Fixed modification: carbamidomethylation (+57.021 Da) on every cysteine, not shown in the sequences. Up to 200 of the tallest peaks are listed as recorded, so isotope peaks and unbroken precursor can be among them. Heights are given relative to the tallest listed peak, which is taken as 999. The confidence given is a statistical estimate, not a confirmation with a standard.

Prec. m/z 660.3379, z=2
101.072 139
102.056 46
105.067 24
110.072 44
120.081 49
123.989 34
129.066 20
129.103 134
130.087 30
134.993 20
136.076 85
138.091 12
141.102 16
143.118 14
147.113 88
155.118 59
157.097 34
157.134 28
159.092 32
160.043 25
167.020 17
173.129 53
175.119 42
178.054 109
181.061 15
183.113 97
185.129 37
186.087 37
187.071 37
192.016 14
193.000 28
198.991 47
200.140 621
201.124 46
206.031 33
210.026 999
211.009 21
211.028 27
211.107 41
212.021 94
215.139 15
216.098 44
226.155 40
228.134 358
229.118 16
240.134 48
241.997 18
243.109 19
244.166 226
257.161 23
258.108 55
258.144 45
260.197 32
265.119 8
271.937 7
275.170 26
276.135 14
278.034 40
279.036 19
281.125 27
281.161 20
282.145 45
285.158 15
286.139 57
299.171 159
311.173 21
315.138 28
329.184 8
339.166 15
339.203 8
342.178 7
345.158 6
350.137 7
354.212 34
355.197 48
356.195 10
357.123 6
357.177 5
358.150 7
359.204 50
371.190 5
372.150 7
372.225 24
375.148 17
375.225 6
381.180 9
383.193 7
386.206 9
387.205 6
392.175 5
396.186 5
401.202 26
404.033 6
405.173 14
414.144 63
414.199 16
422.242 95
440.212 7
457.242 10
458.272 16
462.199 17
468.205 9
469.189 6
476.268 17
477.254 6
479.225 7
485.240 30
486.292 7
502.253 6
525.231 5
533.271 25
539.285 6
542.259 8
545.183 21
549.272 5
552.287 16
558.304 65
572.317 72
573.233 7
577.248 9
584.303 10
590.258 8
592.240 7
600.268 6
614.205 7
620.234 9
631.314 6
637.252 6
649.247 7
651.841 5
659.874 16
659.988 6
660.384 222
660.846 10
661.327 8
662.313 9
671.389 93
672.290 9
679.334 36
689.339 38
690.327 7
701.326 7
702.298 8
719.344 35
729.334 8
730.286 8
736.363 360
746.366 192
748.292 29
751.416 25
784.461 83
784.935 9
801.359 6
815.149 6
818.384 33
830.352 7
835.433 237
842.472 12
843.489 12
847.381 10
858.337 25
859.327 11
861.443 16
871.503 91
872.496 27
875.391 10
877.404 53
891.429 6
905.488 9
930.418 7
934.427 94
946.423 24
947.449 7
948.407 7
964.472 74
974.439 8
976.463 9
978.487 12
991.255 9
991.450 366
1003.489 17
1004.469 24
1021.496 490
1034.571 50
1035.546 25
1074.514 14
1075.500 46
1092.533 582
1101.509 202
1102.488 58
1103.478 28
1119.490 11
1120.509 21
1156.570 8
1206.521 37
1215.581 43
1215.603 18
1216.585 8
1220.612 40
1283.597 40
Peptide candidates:
1) NLAGEVGQEFQK: 0.90
Mods: none
Calculated monoisotopic mass: 1318.6517 Da
Precursor error: +7.2 ppm
Matched intensity: 44%
Bond coverage: 8 of 11
Taxon: Acanthamoeba castellanii
Measured neutral mass: 1318.661 Da
Stretches of unproven order: N1-L2, G7-E9
Fragment matches:
ion	m/z
y1	147.113
y2	275.170
y3	422.242
y6	736.363
y7	835.433
y8	964.472
y9	1021.496
y10	1092.533
b2	228.134
b3	299.171
b4	356.195
b5	485.240
b6	584.303
y1-H2O	129.103
y1-NH3	130.087
y2-H2O	257.161
y2-NH3	258.144
y4-H2O	533.271
y5-NH3	662.313
y6-NH3	719.344
y8-NH3	947.449
y9-H2O	1003.489
y9-NH3	1004.469
y10-H2O	1074.514
y10-NH3	1075.500
b2-NH3	211.107
b3-H2O	281.161
b3-NH3	282.145
b4-NH3	339.166
b5-NH3	468.205
a2	200.140
a5	457.242
int(AG)	129.066
int(VG)	157.097
int(LA-CO)	157.134
int(LA)	185.129
int(GQ)	186.087
int(GE)	187.071
int(EV-CO)	201.124
int(EV)	229.118
int(QE)	258.108
int(FQ)	276.135
int(VGQ)	285.158
int(GEV)	286.139
int(AGEV)	357.177
int(LAGE)	371.190
int(EVGQ)	414.199
int(GQEF)	462.199
Imm-Q	101.072
Imm-E	102.056
Imm-F	120.081

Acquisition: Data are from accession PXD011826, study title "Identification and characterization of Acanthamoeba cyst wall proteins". Taxon: Acanthamoeba castellanii str. Neff. Experimental condition: strain: Neff; material: purified mature cyst walls. Digestion: trypsin.